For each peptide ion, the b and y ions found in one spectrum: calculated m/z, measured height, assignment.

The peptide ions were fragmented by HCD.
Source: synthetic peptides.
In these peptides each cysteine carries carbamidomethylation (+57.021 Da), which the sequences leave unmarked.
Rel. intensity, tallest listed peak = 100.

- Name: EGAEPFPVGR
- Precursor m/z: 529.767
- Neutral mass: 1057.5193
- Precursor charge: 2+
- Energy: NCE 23
m/z: 187.0713, ab: 3, id: b2;
m/z: 232.1404, ab: 8, id: y2;
m/z: 258.1085, ab: 11, id: b3;
m/z: 331.2088, ab: 2, id: y3;
m/z: 336.6950, ab: 45, id: y6^2;
m/z: 387.1510, ab: 31, id: b4;
m/z: 401.2163, ab: 5, id: y7^2;
m/z: 428.2616, ab: 48, id: y4;
m/z: 436.7349, ab: 1, id: y8^2;
m/z: 575.3300, ab: 6, id: y5;
m/z: 631.2722, ab: 3, id: b6;
m/z: 672.3828, ab: 100, id: y6;
m/z: 801.4254, ab: 6, id: y7;
m/z: 872.4625, ab: 2, id: y8
//

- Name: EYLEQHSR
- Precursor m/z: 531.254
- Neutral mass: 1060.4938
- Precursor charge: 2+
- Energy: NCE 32
m/z: 175.1190, ab: 13, id: y1;
m/z: 262.1510, ab: 31, id: y2;
m/z: 264.1379, ab: 4, id: y4^2;
m/z: 293.1132, ab: 36, id: b2;
m/z: 328.6592, ab: 9, id: y5^2;
m/z: 385.2012, ab: 35, id: y6^2;
m/z: 399.2099, ab: 46, id: y3;
m/z: 406.1973, ab: 5, id: b3;
m/z: 466.7329, ab: 16, id: y7^2;
m/z: 527.2685, ab: 68, id: y4;
m/z: 535.2399, ab: 2, id: b4;
m/z: 656.3110, ab: 100, id: y5;
m/z: 769.3951, ab: 91, id: y6;
m/z: 887.3893, ab: 1, id: b7;
m/z: 932.4584, ab: 5, id: y7
//

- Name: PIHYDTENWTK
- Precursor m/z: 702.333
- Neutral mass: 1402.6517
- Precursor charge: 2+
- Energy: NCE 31
m/z: 147.1128, ab: 10, id: y1;
m/z: 211.1441, ab: 5, id: b2;
m/z: 248.1605, ab: 15, id: y2;
m/z: 348.2030, ab: 17, id: b3;
m/z: 434.2398, ab: 7, id: y3;
m/z: 485.7169, ab: 2, id: b8^2;
m/z: 511.2664, ab: 3, id: b4;
m/z: 548.2827, ab: 8, id: y4;
m/z: 597.2647, ab: 100, id: y9^2;
m/z: 626.2933, ab: 4, id: b5;
m/z: 653.8068, ab: 8, id: y10^2;
m/z: 677.3253, ab: 3, id: y5;
m/z: 778.3730, ab: 10, id: y6;
m/z: 856.3835, ab: 4, id: b7;
m/z: 893.4000, ab: 24, id: y7;
m/z: 970.4265, ab: 11, id: b8;
m/z: 1056.4633, ab: 45, id: y8;
m/z: 1156.5059, ab: 4, id: b9;
m/z: 1193.5222, ab: 22, id: y9
//

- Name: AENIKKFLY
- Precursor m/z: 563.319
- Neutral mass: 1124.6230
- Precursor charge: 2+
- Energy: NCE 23
m/z: 182.0812, ab: 23, id: y1;
m/z: 201.0870, ab: 22, id: b2;
m/z: 295.1652, ab: 12, id: y2;
m/z: 315.1299, ab: 18, id: b3;
m/z: 428.2140, ab: 9, id: b4;
m/z: 463.2789, ab: 76, id: y7^2;
m/z: 472.7818, ab: 100, id: b8^2;
m/z: 527.8002, ab: 11, id: y8^2;
m/z: 570.3286, ab: 9, id: y4;
m/z: 684.4039, ab: 11, id: b6;
m/z: 698.4236, ab: 21, id: y5;
m/z: 811.5076, ab: 8, id: y6;
m/z: 831.4723, ab: 12, id: b7;
m/z: 925.5505, ab: 21, id: y7;
m/z: 944.5564, ab: 16, id: b8
//

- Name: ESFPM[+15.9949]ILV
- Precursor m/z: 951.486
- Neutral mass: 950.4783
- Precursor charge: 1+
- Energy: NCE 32
m/z: 217.0819, ab: 3, id: b2;
m/z: 231.1703, ab: 2, id: y2;
m/z: 344.2544, ab: 2, id: y3;
m/z: 364.1503, ab: 4, id: b3;
m/z: 491.2898, ab: 4, id: y4;
m/z: 588.3425, ab: 100, id: y5;
m/z: 608.2385, ab: 20, id: b5;
m/z: 721.3225, ab: 14, id: b6;
m/z: 735.4109, ab: 8, id: y6;
m/z: 834.4066, ab: 5, id: b7
//

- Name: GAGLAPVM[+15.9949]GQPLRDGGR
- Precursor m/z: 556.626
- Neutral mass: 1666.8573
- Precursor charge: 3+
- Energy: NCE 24
m/z: 129.0659, ab: 2, id: b2;
m/z: 186.0873, ab: 4, id: b3;
m/z: 289.1619, ab: 2, id: y3;
m/z: 299.1714, ab: 7, id: b4;
m/z: 370.2085, ab: 12, id: b5;
m/z: 478.2570, ab: 1, id: y9^2;
m/z: 551.7747, ab: 2, id: y10^2;
m/z: 601.3090, ab: 2, id: y11^2;
m/z: 649.8353, ab: 100, id: y12^2;
m/z: 685.3539, ab: 53, id: y13^2;
m/z: 741.8959, ab: 2, id: y14^2;
m/z: 770.4067, ab: 10, id: y15^2
//

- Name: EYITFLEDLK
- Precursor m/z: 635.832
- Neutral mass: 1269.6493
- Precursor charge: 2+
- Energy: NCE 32
m/z: 147.1128, ab: 9, id: y1;
m/z: 260.1969, ab: 25, id: y2;
m/z: 293.1132, ab: 45, id: b2;
m/z: 375.2238, ab: 15, id: y3;
m/z: 406.1973, ab: 3, id: b3;
m/z: 504.2664, ab: 25, id: y4;
m/z: 617.3505, ab: 47, id: y5;
m/z: 764.4189, ab: 52, id: y6;
m/z: 865.4666, ab: 100, id: y7;
m/z: 978.5506, ab: 37, id: y8
//

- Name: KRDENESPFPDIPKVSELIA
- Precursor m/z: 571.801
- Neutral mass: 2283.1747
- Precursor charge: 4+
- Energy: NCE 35
m/z: 143.1053, ab: 2, id: b2^2;
m/z: 203.1390, ab: 39, id: y2;
m/z: 285.2033, ab: 2, id: b2;
m/z: 386.6828, ab: 6, id: b6^2;
m/z: 400.2303, ab: 4, id: b3;
m/z: 430.1989, ab: 40, id: b7^2;
m/z: 478.7253, ab: 57, id: b8^2;
m/z: 509.2476, ab: 4, id: b13^3;
m/z: 552.2595, ab: 100, id: b9^2;
m/z: 584.9687, ab: 1, id: b15^3;
m/z: 600.7858, ab: 6, id: b10^2;
m/z: 613.9794, ab: 2, id: b16^3;
m/z: 643.3158, ab: 4, id: b5;
m/z: 656.9936, ab: 7, id: b17^3;
m/z: 658.2993, ab: 56, id: b11^2;
m/z: 694.6882, ab: 2, id: b18^3;
m/z: 714.8413, ab: 43, id: b12^2;
m/z: 763.3677, ab: 5, id: b13^2;
m/z: 772.3584, ab: 16, id: b6;
m/z: 827.4152, ab: 6, id: b14^2;
m/z: 856.5139, ab: 3, id: y8;
m/z: 859.3904, ab: 29, id: b7;
m/z: 876.9494, ab: 5, id: b15^2;
m/z: 920.4654, ab: 3, id: b16^2;
m/z: 956.4432, ab: 2, id: b8;
m/z: 984.9867, ab: 24, id: b17^2;
m/z: 1041.5287, ab: 5, id: b18^2;
m/z: 1103.5116, ab: 26, id: b9;
m/z: 1315.5913, ab: 4, id: b11;
m/z: 1428.6754, ab: 3, id: b12
//

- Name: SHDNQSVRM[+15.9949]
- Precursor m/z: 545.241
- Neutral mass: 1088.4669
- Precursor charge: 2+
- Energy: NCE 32
m/z: 166.0532, ab: 5, id: y1;
m/z: 225.0982, ab: 100, id: b2;
m/z: 322.1544, ab: 6, id: y2;
m/z: 340.1252, ab: 18, id: b3;
m/z: 421.2228, ab: 3, id: y3;
m/z: 454.1681, ab: 5, id: b4;
m/z: 462.7177, ab: 6, id: b8^2;
m/z: 501.7247, ab: 29, id: y8^2;
m/z: 508.2548, ab: 9, id: y4;
m/z: 582.2267, ab: 5, id: b5;
m/z: 636.3134, ab: 6, id: y5;
m/z: 750.3563, ab: 22, id: y6;
m/z: 865.3832, ab: 57, id: y7
//